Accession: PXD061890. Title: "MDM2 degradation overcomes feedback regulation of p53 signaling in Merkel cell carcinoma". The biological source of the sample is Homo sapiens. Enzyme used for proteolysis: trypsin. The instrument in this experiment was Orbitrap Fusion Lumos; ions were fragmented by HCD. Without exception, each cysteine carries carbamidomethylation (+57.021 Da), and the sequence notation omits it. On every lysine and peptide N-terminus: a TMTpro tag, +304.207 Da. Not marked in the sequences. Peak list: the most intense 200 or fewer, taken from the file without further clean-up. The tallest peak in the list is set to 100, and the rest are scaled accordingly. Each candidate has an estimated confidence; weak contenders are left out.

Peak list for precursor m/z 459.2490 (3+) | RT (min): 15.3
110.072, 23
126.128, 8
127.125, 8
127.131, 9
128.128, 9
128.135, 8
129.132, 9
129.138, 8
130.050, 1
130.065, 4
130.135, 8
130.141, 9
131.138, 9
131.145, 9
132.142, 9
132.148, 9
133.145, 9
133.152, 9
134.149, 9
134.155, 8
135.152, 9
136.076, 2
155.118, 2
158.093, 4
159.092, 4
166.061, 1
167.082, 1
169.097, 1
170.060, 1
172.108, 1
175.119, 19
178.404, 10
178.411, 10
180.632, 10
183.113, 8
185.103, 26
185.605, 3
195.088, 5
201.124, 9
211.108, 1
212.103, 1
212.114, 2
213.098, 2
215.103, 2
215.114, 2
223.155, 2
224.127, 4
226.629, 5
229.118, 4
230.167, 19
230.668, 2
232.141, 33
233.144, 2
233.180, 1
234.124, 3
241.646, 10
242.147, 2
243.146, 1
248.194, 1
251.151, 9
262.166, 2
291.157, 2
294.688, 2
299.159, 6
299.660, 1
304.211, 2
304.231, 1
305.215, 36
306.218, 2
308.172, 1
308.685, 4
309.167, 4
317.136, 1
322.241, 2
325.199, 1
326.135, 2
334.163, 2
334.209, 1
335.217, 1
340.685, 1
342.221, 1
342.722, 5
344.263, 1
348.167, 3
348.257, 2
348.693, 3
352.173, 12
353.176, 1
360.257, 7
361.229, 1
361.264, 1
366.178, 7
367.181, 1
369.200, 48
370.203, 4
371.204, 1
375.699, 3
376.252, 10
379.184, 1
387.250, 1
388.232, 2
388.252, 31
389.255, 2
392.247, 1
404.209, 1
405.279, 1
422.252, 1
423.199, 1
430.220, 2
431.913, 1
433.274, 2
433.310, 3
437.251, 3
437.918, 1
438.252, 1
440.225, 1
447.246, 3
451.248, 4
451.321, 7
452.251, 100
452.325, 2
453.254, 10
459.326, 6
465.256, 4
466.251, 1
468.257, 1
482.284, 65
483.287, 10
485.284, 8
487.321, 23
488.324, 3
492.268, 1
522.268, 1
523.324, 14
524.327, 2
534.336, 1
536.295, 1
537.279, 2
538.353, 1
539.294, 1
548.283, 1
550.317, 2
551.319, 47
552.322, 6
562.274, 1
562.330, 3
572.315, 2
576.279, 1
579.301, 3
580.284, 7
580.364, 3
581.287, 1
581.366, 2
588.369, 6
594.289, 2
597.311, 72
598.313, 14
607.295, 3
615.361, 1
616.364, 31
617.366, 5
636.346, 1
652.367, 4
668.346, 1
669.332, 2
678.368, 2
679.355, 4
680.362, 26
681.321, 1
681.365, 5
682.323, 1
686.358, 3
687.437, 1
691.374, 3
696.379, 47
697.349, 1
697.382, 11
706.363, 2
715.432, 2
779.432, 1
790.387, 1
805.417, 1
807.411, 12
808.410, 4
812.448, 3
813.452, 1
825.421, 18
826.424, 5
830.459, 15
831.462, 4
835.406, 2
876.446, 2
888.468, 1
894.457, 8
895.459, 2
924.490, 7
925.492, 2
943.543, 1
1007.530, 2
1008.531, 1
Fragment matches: 175.12 y_1 +R; 232.14 y_2 +G; 369.20 y_3 +H; 185.10 y_3 2+; 482.28 y_4 +L; 241.65 y_4 2+; 597.31 y_5 +D; 299.16 y_5 2+; 696.38 y_6 +V; 348.69 y_6 2+; 825.42 y_7 +E; 924.49 y_8 +V; 452.25 b_1 +M(ox); 551.32 b_2 +V; 680.36 b_3 +E; 779.43 b_4 +V; 894.46 b_5 +D; 158.09 y_1-NH3; 215.11 y_2-NH3; 352.17 y_3-NH3; 465.26 y_4-NH3; 579.30 y_5-H2O; 580.28 y_5-NH3; 678.37 y_6-H2O; 679.36 y_6-NH3; 807.41 y_7-H2O; 404.21 y_7-H2O 2+; 487.32 b_2-CH4SO; 616.36 b_3-CH4SO; 715.43 b_4-CH4SO; 830.46 b_5-CH4SO; 876.45 b_5-H2O; 943.54 b_6-CH4SO; 523.32 a_2; 652.37 a_3; 437.92 p-CH4SO 3+; 195.09 internal HG; 201.12 internal VE-CO; 211.11 internal VE-H2O; 215.10 internal VD; 223.16 internal LH-CO; 229.12 internal VE; 251.15 internal LH; 308.17 internal LHG; 366.18 internal DLH; 423.20 internal DLHG; 110.07 immonium H; 305.22 cleaved tag; 126.13 reporter ion; 127.13 reporter ion; 127.13 reporter ion; 128.13 reporter ion; 128.14 reporter ion; 129.13 reporter ion; 129.14 reporter ion; 130.14 reporter ion; 130.14 reporter ion; 131.14 reporter ion; 131.15 reporter ion; 132.14 reporter ion; 132.15 reporter ion; 133.15 reporter ion; 133.15 reporter ion; 134.15 reporter ion; 134.16 reporter ion; 135.15 reporter ion; 185.61 y_3 2+ 13C; 233.14 y_2 13C; 242.15 y_4 2+ 13C; 299.66 y_5 2+ 13C; 306.22 cleaved tag 13C; 353.18 y_3-NH3 13C; 367.18 internal DLH 13C; 370.20 y_3 13C; 371.20 y_3 13C2; 438.25 p-CH4SO 3+ 13C; 453.25 b_1 13C; 483.29 y_4 13C; 488.32 b_2-CH4SO 13C; 524.33 a_2 13C; 552.32 b_2 13C; 581.29 y_5-NH3 13C; 598.31 y_5 13C; 617.37 b_3-CH4SO 13C; 681.37 b_3 13C; 697.38 y_6 13C; 808.41 y_7-H2O 13C; 826.42 y_7 13C; 831.46 b_5-CH4SO 13C; 895.46 b_5 13C; 925.49 y_8 13C
Top hit: M(ox)VEVDLHGR (firm)
Mass error: +0.1 ppm
Explained intensity: 77%
Cleavages seen: 8 of 8
From protein: Peregrin (BRPF1, P55201)
Location: 98-106
Precursor neutral mass: 1374.725 Da
Stretches of unproven order: none